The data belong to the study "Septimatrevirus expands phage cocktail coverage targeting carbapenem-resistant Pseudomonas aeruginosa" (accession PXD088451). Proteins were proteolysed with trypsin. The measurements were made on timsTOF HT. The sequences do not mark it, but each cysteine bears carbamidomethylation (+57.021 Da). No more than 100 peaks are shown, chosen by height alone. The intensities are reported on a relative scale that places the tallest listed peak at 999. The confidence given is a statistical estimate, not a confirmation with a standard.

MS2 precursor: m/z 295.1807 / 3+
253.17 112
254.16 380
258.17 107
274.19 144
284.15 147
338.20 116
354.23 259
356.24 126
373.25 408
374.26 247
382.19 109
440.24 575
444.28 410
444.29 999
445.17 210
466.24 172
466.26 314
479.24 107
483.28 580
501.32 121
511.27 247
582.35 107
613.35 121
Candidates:
#1 RPWAVVR: good, 95%
Mods: none
Elemental formula: C41H66N14O8
Bond coverage: 4 of 6
From protein: Capsid and scaffold protein (A0A6M4B771)
Precursor neutral mass: 882.520 Da
Fragment ions: 274.19 y2, 373.25 y3, 444.29 y4, 254.16 b2, 440.24 b3, 511.27 b4, 613.35 y5-NH3, 483.28 a4